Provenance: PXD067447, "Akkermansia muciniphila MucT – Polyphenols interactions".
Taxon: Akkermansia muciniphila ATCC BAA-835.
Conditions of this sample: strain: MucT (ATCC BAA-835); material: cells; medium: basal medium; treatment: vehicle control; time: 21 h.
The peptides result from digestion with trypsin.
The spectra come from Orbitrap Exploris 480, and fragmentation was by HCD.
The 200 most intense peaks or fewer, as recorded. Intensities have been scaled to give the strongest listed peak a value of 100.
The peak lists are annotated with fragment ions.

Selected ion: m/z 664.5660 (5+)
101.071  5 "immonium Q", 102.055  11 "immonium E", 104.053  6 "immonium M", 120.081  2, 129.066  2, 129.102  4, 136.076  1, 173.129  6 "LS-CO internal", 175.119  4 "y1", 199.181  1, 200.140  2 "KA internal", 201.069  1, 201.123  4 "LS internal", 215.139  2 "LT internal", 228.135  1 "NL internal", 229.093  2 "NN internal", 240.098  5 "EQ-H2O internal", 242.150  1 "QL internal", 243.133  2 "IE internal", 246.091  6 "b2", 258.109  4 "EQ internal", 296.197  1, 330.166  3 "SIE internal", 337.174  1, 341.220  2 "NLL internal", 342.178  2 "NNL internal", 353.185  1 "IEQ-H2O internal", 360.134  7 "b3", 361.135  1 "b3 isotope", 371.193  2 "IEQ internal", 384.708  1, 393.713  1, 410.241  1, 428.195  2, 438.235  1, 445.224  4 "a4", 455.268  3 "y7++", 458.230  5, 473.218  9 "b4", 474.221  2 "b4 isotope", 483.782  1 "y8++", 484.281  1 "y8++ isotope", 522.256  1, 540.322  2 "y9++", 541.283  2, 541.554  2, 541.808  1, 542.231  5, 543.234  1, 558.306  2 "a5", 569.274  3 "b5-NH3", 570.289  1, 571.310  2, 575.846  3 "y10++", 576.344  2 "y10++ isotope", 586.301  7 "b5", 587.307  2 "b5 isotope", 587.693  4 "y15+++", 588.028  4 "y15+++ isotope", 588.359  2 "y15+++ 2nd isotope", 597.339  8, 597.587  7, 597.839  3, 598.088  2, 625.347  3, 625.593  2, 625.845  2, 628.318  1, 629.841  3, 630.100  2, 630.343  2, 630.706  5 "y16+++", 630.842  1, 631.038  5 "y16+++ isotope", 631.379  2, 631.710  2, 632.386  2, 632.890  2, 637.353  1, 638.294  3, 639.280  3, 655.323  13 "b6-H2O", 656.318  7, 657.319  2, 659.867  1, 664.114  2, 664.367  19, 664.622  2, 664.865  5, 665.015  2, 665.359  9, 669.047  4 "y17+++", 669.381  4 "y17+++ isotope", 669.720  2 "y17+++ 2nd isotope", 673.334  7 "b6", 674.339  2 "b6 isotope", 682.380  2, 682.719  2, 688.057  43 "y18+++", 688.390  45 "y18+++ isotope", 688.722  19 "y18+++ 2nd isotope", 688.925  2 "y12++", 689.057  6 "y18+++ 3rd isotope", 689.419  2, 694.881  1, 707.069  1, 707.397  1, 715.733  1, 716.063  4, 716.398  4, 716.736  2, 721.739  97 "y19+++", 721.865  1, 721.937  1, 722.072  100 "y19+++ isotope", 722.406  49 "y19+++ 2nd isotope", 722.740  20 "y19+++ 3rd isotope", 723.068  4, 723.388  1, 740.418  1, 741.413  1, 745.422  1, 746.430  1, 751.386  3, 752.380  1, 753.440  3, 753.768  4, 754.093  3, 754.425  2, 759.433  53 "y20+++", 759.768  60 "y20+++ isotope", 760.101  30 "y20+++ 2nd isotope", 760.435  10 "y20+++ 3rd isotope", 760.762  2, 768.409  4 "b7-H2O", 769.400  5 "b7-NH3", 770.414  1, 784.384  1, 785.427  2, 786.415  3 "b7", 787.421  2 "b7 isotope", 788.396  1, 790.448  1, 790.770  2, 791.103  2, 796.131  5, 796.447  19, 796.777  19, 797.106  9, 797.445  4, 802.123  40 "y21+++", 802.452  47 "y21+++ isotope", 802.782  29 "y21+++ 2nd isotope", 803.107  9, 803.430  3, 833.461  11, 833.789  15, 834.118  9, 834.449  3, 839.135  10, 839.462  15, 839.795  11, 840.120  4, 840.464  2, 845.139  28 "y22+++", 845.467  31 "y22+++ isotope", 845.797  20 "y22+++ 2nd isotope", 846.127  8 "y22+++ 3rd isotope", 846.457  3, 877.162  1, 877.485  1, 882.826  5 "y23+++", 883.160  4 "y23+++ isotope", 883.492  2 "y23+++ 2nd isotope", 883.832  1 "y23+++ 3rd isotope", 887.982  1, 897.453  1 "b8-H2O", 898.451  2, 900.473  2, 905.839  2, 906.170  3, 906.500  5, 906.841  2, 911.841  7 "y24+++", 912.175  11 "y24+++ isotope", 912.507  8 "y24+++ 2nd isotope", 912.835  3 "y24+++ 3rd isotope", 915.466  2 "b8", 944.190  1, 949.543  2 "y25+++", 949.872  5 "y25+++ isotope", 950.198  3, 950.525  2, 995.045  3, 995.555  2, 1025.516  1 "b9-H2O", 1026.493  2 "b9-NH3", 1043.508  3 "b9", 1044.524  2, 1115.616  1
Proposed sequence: MNNLLSIEQLTGDEIRDLLALGHRLKAER (firm, 99%)
PTMs: none
Calculated monoisotopic mass: 3317.7878 Da
Error: +1.8 ppm
Matched intensity: 72%
Bonds covered: 19 of 28
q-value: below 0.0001
Protein's organism: Akkermansia muciniphila
Observed mass: 3317.794 Da